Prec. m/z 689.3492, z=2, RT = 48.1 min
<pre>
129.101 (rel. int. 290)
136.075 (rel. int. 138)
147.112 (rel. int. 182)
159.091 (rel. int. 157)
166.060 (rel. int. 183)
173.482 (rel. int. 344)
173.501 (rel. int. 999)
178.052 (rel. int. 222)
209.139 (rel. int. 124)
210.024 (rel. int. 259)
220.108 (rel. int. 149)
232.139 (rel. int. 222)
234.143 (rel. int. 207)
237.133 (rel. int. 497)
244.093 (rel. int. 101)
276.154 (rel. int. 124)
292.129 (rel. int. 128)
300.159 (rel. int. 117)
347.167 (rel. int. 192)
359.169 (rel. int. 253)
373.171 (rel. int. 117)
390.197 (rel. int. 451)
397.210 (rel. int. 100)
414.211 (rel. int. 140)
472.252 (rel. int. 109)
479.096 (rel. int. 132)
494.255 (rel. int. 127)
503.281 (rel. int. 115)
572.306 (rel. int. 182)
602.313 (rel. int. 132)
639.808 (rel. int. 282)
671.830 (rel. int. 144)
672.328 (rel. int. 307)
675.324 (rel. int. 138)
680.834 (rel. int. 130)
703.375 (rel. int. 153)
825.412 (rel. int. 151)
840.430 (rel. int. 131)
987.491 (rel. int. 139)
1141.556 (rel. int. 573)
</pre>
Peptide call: YAGVFHVEKN[Deamidated]GR 0.95
PTMs: deamidation on N10
Calculated mass: 1376.6837 Da
Precursor mass error: +0.1 ppm
Backbone bonds with an ion: 7 of 11
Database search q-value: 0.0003
Measured neutral mass: 1376.684 Da
Assigned peaks: 232.139 = y2 | 347.167 = y3 | 703.375 = y6 | 840.430 = y7 | 987.491 = y8 | 494.255 = y8^2+ | 572.306 = y10^2+ | 292.129 = b3 | 675.324 = b6 | 680.834 = p-17^2+ | 136.075 = immonium Y

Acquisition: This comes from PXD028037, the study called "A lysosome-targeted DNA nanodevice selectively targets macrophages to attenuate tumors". Species of origin: Mus musculus. The digesting enzyme was trypsin. Instrument = Orbitrap Fusion Lumos; fragmentation = HCD.